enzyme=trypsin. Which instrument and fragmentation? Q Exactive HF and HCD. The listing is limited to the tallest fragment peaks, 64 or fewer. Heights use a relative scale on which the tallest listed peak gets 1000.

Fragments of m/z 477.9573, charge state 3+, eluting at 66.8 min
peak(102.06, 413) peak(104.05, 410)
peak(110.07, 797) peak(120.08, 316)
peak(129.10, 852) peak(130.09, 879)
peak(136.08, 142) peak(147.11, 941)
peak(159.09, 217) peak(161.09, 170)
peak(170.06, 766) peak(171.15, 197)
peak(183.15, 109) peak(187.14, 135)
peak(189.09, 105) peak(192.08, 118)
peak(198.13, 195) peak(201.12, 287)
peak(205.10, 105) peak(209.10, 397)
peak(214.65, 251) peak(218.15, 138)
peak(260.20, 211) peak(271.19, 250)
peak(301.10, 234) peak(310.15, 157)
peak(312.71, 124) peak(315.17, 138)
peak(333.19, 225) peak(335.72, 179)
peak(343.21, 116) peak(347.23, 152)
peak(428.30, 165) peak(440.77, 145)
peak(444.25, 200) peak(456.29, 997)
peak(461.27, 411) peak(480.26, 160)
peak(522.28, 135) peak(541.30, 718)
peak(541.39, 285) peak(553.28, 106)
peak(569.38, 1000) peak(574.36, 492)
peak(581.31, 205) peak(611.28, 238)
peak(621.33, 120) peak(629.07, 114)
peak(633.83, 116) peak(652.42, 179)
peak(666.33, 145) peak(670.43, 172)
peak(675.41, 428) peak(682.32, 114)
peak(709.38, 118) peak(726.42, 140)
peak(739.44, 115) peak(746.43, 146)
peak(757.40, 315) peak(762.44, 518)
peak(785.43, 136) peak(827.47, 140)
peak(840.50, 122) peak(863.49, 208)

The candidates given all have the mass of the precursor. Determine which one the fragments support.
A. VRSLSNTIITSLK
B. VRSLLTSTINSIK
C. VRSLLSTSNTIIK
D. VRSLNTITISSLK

B. Looking at matched b and y ions, we get 5 for A, 13 for B, 8 for C and 5 for D.

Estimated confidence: 99%
Annotation: 147.11 = y1, 260.20 = y2, 347.23 = y3, 461.27 = y4, 574.36 = y5, 675.41 = y6, 762.44 = y7, 863.49 = y8, 343.21 = b3, 456.29 = b4, 569.38 = b5, 670.43 = b6, 335.72 = b6(2+), 129.10 = y1-H2O, 130.09 = y1-NH3, 444.25 = y4-NH3, 120.08 = b2-NH3(2+), 652.42 = b6-H2O, 739.44 = b7-H2O, 840.50 = b8-H2O, 428.30 = a4, 541.39 = a5, 161.09 = internal TS-CO, 189.09 = internal TS, 201.12 = internal SL, 315.17 = internal INS